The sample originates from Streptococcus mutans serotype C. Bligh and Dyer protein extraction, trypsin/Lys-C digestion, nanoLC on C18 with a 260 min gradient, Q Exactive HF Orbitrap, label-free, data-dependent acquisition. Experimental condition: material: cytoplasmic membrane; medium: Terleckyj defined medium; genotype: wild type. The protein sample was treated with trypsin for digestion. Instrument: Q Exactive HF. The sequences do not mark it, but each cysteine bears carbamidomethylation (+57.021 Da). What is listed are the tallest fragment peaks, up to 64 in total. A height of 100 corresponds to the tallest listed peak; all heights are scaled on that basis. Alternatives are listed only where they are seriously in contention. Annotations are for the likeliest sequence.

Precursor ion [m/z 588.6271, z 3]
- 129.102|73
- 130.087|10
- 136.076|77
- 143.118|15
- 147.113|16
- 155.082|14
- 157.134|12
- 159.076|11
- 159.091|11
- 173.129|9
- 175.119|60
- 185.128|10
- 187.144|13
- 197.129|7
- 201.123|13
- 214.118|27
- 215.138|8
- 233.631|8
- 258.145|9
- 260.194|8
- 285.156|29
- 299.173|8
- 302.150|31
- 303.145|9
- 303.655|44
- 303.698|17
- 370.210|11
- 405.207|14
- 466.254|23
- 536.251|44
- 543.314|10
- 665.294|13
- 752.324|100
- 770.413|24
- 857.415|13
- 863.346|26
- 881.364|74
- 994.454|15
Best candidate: no confident match